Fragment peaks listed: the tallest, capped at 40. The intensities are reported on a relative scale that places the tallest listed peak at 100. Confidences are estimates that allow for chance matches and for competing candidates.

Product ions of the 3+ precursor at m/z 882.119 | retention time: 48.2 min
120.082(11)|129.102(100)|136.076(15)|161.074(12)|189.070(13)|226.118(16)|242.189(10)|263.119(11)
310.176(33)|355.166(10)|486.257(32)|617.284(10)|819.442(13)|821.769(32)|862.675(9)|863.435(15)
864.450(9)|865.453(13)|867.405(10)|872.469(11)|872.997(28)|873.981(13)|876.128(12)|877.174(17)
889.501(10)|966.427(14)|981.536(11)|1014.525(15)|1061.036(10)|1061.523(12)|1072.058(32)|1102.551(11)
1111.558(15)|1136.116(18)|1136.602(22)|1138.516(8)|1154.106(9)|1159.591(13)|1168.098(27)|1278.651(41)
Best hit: GMGQKDSYVGDEAQSKRGILTLKY (90%)
Modifications: none; Monoisotopic mass: 2643.3327 Da; Cleavages seen: 9 of 23; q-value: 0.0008
Ion assignments:
* 310.18 = y2
* 889.50 = y16²⁺
* 1014.53 = y18²⁺
* 1072.06 = y19²⁺
* 1136.12 = y20²⁺
* 189.07 = b2
* 617.28 = b6
* 966.43 = b9
* 1061.04 = b20²⁺
* 1111.56 = b21²⁺
* 1168.10 = b22²⁺
* 1102.55 = b21-H2O²⁺
* 1159.59 = b22-NH3²⁺
* 161.07 = a2
* 876.13 = precursor-H2O³⁺
* 136.08 = imm(Y)

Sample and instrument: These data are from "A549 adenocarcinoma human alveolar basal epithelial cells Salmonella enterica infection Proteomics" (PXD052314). The study's record names Escherichia coli and Homo sapiens. Conditions of this sample: strain: A549; material: cells. Was there a digestion step? No, the peptides were measured without protease treatment. Spectra were recorded on Orbitrap Exploris 480 using HCD fragmentation.